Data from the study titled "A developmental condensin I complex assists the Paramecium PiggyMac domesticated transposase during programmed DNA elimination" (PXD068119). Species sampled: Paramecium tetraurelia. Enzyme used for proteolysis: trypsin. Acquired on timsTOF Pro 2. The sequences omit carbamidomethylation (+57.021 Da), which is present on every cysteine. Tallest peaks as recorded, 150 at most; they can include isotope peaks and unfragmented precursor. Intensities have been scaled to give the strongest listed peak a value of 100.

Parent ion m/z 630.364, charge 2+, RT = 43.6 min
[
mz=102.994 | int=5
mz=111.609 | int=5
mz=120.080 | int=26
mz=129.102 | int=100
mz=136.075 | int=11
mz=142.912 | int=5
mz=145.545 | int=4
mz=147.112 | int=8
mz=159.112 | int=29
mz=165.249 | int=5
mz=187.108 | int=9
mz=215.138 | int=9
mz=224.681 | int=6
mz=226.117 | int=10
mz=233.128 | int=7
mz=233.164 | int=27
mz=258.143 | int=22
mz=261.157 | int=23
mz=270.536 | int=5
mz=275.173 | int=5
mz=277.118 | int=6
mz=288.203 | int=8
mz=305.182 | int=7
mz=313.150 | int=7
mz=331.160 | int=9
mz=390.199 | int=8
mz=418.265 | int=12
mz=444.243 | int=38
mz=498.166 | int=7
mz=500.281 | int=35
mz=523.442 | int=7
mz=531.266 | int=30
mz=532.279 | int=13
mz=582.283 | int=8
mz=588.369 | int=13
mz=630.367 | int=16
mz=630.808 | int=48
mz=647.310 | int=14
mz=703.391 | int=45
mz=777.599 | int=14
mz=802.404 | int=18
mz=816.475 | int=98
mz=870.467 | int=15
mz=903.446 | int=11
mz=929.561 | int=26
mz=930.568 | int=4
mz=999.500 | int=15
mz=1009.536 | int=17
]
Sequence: SDKIIDVALGTK
Reliability: firm
Modifications: none | Elemental formula: C55H98N14O19 | Explained intensity: 42% | Cleavages seen: 7 of 11 | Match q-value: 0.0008 | Protein: Uncharacterized protein (GSPATT00001876001, A0D718) | Position in protein: 65-76
Peak identities:
129.102	y(1)-H2O
147.112	y(1)
305.182	y(3)
313.150	b(3)-H2O
331.160	b(3)
418.265	y(4)
444.243	b(4)
588.369	y(6)
703.391	y(7)
816.475	y(8)
929.561	y(9)
930.568	y(9)+i